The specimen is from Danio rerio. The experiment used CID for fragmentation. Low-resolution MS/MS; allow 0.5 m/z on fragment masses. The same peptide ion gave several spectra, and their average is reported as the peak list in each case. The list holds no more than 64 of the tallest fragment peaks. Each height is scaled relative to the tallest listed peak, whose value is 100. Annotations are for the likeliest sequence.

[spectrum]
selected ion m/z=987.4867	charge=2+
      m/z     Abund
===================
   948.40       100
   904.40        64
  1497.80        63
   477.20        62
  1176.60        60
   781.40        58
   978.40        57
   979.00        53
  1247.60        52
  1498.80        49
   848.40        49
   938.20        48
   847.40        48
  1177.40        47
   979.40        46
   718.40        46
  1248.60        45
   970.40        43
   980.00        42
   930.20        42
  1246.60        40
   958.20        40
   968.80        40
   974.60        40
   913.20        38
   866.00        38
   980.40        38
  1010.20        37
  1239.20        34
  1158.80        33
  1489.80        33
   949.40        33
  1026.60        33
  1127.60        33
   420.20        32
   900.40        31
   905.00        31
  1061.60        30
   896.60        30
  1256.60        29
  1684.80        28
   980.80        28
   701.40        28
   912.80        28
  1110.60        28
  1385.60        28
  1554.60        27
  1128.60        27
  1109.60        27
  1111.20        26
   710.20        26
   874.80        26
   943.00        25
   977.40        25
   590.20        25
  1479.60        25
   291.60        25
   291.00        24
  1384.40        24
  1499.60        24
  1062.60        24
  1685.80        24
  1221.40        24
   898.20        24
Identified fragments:
291.00	y3
420.20	y4
477.20	y5
590.20	y6
701.40	y7-NH3
710.20	b6-NH3
718.40	y7
781.40	b7-NH3
847.40	y8
948.40	y9
949.40	y9 isotope
978.40	precursor-H2O 2+
1026.60	b9
1061.60	y10
1062.60	y10 isotope
1109.60	b10-H2O
1110.60	b10-NH3
1127.60	b10
1128.60	b10 isotope
1176.60	y11
1177.40	y11 isotope
1247.60	y12
1248.60	y12 isotope
1256.60	b11
1489.80	y14
1497.80	b13
1498.80	b13 isotope
Assignment: NLQEEIADLTEQIGESGK (99%)
Mods: none
Theoretical neutral mass: 1972.9589 Da
Cleavages seen: 11 of 17
Residues whose order the peaks leave open: N1-E4, E5-I6, S16-K18